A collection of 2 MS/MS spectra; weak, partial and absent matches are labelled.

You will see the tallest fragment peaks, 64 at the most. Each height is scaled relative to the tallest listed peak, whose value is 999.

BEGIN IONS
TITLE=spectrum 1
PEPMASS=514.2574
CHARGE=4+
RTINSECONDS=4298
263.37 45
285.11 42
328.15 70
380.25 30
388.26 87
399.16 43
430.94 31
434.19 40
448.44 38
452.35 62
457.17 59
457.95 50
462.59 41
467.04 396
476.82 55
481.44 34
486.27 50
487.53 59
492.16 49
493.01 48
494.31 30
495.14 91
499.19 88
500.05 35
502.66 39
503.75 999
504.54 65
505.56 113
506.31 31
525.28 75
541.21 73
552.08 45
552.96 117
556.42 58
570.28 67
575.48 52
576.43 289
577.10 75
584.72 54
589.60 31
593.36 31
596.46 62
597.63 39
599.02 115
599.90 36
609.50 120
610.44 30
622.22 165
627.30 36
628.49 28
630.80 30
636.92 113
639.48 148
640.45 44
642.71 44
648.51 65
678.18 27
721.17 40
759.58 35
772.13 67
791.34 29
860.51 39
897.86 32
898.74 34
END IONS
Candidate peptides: {"(+43.01)-FHALTSHDEITYAHGALK": "80%"}
What each peak is:
* 388.26 = y4
* 525.28 = y5
* 596.46 = y6
* 860.51 = y8
* 609.50 = y11++
* 552.96 = y15+++
* 576.43 = y16+++
* 622.22 = y17+++
* 328.15 = b2
* 399.16 = b3
* 599.02 = b16+++
* 636.92 = b17+++
* 639.48 = b11-H2O++

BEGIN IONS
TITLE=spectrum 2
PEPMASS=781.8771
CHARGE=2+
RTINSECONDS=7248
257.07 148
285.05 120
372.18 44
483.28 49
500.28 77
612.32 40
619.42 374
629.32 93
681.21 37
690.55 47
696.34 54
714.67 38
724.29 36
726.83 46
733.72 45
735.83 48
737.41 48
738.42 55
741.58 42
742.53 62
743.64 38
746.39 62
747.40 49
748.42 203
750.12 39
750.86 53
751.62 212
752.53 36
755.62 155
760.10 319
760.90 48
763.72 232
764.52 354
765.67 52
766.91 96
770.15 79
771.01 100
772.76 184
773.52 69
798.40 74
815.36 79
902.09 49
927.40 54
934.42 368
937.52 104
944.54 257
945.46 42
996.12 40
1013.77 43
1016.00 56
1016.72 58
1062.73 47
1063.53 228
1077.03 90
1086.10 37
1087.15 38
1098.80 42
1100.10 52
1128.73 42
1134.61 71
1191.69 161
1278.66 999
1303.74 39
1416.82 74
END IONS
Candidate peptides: {"(+57.02)-NISGAEWEPDFLK": "75%"}
What each peak is:
* 619.42 = y5
* 748.42 = y6
* 934.42 = y7
* 1063.53 = y8
* 1134.61 = y9
* 1191.69 = y10
* 1278.66 = y11
* 696.34 = y12++
* 285.05 = b2
* 372.18 = b3
* 500.28 = b5
* 629.32 = b6
* 815.36 = b7
* 944.54 = b8
* 1303.74 = b11
* 1416.82 = b12
* 483.28 = b5-NH3
* 612.32 = b6-NH3
* 798.40 = b7-NH3
* 927.40 = b8-NH3
* 257.07 = a2
* 772.76 = prec-H2O++
* 945.46 = b8 13C

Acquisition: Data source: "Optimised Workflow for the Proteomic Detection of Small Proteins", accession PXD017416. Taxon: Bacillus subtilis subsp. subtilis str. 168. The sample: strain: 168 trp+; material: cells; extract: Lys-C digest; method: LTQ Orbitrap Elite, CID. Fragmentation was carried out by CID. Fragments were measured at unit resolution, so match them within 0.5 m/z.